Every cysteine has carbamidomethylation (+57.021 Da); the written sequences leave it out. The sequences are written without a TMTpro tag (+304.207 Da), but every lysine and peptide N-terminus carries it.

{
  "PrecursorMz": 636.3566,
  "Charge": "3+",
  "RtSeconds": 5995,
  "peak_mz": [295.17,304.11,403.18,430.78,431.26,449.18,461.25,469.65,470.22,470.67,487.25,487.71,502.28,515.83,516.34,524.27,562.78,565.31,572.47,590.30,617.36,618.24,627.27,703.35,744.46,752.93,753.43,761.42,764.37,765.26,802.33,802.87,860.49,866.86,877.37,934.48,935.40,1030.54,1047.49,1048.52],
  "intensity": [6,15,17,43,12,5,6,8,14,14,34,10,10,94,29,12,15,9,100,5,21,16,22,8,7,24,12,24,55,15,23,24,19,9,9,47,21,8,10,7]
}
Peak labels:
- y2, 304.11
- y3, 403.18
- y4, 502.28
- y5, 617.36
- y6, 764.37
- y7, 877.37
- y8, 934.48
- y9, 1047.49
- y9^2+, 524.27
- b2, 461.25
- b3^2+, 295.17
- b5, 761.42
- b6, 860.49
- b7^2+, 487.25
- b8, 1030.54
- b8^2+, 515.83
- b9^2+, 572.47
- b11^2+, 703.35
- b12^2+, 752.93
- b13^2+, 802.87
- b14^2+, 866.86
- y6 isotope, 765.26
- y8 isotope, 935.40
- y9 isotope, 1048.52
Call: GVQGDVLGLFDVVER
Confidence: 0.99
Alternative assignments: n/a
Formula: C79[13C]7H140N20[15N]2O26; Mass error: -0.3 ppm; Matched intensity: 71%; Order not fixed by the main ion series: G1-V2, G4-D5

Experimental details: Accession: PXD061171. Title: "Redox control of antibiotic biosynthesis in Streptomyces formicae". Derived from Streptomyces formicae. Conditions of this sample: material: whole-cell biomass; medium: SFM agar; time: 5 days growth. Cleaved with trypsin. Acquisition details: instrument Orbitrap Eclipse, fragmentation CID. Fragments were measured at unit resolution, so match them within 0.5 m/z.